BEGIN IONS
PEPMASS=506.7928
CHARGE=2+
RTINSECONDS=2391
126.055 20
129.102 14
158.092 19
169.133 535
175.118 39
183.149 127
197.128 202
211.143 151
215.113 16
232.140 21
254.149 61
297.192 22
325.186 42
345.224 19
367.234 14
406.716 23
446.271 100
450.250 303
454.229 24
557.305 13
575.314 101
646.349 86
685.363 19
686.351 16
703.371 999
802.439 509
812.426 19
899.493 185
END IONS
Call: IPVGAETLGR
Confidence: 99%
Runners-up: none in contention
Modifications: none
Chemical formula: C44H77N13O14
Theoretical neutral mass: 1011.5713 Da
Error: -0.2 ppm
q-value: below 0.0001
Residues the ladder does not order: none
Peaks accounted for:
- y(1), 175.118
- y(2), 232.140
- y(3), 345.224
- y(4), 446.271
- y(5), 575.314
- y(6), 646.349
- y(7), 703.371
- y(8), 802.439
- y(9), 899.493
- y(9) 2+, 450.250
- b(2), 211.143
- b(4), 367.234
- y(1)-NH3, 158.092
- y(2)-NH3, 215.113
- y(5)-H2O, 557.305
- y(7)-H2O, 685.363
- y(7)-NH3, 686.351
- a(2), 183.149
- int. PV-CO, 169.133
- int. PV, 197.128
- int. PVG, 254.149
- int. PVGA, 325.186
- int. PVGAE, 454.229

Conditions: Sampled organism(s): Drosophila melanogaster. Digestion protease: trypsin. Instrument = Q Exactive; fragmentation = HCD.